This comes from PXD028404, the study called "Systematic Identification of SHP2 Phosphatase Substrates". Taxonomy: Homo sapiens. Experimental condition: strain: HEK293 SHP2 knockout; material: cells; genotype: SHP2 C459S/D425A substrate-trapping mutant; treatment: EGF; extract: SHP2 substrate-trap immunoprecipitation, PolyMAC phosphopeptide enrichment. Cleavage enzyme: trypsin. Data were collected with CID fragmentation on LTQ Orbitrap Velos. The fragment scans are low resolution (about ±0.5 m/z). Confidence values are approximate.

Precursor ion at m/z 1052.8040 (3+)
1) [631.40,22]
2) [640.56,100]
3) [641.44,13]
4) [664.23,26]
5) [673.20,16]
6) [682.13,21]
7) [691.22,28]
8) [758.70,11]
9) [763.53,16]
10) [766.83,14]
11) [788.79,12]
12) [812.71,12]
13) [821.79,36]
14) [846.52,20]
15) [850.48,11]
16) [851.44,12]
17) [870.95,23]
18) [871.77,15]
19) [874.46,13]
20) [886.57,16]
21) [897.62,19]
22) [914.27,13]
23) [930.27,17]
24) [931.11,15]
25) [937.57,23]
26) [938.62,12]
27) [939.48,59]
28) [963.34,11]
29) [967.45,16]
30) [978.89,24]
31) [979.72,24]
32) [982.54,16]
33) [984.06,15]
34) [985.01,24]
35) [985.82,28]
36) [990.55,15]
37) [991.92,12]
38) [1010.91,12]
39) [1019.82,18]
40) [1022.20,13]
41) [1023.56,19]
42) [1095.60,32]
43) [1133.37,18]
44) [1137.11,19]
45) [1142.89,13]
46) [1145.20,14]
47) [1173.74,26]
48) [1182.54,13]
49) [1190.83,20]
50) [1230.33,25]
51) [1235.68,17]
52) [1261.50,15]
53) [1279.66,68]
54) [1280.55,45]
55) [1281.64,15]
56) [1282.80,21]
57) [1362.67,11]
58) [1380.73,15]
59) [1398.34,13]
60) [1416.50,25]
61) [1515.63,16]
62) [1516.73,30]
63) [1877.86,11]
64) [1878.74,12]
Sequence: VS(ph)PSSTEADGELYVFNTPSGTSSVETQMR, tentative, 40%; VSPSSTEADGELY(ph)VFNTPSGTSSVETQMR, doubtful, 25%; VSPSS(ph)TEADGELYVFNTPSGTSSVETQMR, doubtful, 10%; VSPS(ph)STEADGELYVFNTPSGTSSVETQMR, doubtful, 10%
Taxon: Homo sapiens
Fragment ions for the leading candidate:
1) [631.40,22] = unknown
2) [640.56,100] = y(12)++
3) [641.44,13] = unknown
4) [664.23,26] = y(5)
5) [673.20,16] = unknown
6) [682.13,21] = unknown
7) [691.22,28] = unknown
8) [758.70,11] = b(14)++
9) [763.53,16] = y(6)
10) [766.83,14] = unknown
11) [788.79,12] = unknown
12) [812.71,12] = unknown
13) [821.79,36] = y(15)++
14) [846.52,20] = unknown
15) [850.48,11] = y(7)
16) [851.44,12] = unknown
17) [870.95,23] = y(16)++
18) [871.77,15] = unknown
19) [874.46,13] = unknown
20) [886.57,16] = unknown
21) [897.62,19] = unknown
22) [914.27,13] = unknown
23) [930.27,17] = unknown
24) [931.11,15] = unknown
25) [937.57,23] = y(8)
26) [938.62,12] = y(8) M+1
27) [939.48,59] = b(17)++
28) [963.34,11] = unknown
29) [967.45,16] = unknown
30) [978.89,24] = unknown
31) [979.72,24] = unknown
32) [982.54,16] = b(19)-H3PO4++
33) [984.06,15] = unknown
34) [985.01,24] = unknown
35) [985.82,28] = unknown
36) [990.55,15] = unknown
37) [991.92,12] = unknown
38) [1010.91,12] = unknown
39) [1019.82,18] = unknown
40) [1022.20,13] = unknown
41) [1023.56,19] = unknown
42) [1095.60,32] = y(10)
43) [1133.37,18] = unknown
44) [1137.11,19] = unknown
45) [1142.89,13] = unknown
46) [1145.20,14] = b(22)-H2O++
47) [1173.74,26] = unknown
48) [1182.54,13] = y(11)
49) [1190.83,20] = unknown
50) [1230.33,25] = unknown
51) [1235.68,17] = unknown
52) [1261.50,15] = unknown
53) [1279.66,68] = y(12)
54) [1280.55,45] = y(12) M+1
55) [1281.64,15] = unknown
56) [1282.80,21] = unknown
57) [1362.67,11] = unknown
58) [1380.73,15] = y(13)
59) [1398.34,13] = unknown
60) [1416.50,25] = b(13)
61) [1515.63,16] = b(14)
62) [1516.73,30] = unknown
63) [1877.86,11] = b(17)
64) [1878.74,12] = b(17) M+1